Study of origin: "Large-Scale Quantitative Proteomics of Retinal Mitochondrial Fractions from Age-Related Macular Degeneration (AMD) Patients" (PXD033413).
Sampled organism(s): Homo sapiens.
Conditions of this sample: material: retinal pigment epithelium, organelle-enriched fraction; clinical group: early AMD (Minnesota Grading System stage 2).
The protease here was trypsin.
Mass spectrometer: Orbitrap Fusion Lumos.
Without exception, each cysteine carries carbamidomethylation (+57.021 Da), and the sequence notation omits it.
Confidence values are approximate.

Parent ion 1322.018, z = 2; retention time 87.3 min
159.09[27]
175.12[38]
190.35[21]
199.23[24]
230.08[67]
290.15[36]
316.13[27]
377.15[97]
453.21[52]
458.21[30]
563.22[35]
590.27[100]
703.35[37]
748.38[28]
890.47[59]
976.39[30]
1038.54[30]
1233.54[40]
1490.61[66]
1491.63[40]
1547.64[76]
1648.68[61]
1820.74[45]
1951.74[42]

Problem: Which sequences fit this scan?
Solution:
#1 DNFWEMGDTGPCGPCSEIHYDR (0.99)

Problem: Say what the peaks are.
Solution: 175.12: y1, 290.15: y2, 453.21: y3, 590.27: y4, 703.35: y5, 1233.54: y10, 1490.61: y12, 1547.64: y13, 1648.68: y14, 1820.74: y16, 1951.74: y17, 976.39: y17²⁺, 230.08: b2, 377.15: b3, 563.22: b4, 316.13: internal-WE, 159.09: imm(W)